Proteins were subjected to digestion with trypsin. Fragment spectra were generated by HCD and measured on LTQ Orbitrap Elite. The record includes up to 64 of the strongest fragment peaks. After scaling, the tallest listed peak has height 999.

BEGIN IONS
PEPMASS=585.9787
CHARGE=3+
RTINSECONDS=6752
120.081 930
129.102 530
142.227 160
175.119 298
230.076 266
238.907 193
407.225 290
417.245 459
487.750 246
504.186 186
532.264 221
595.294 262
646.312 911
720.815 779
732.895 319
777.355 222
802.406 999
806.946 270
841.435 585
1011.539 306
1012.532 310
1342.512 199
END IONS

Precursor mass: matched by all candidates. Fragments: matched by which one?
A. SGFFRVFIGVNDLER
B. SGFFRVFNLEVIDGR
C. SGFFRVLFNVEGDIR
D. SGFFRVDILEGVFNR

A
How many b and y ions does each candidate match? 9 for A, 4 for B, 4 for C and 3 for D.

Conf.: very strong
What each peak is: 175.119 y1, 417.245 y3, 532.264 y4, 646.312 y5, 802.406 y7, 732.895 y12^2, 595.294 b5, 841.435 b7, 1011.539 b9, 230.076 internal ND, 120.081 immonium F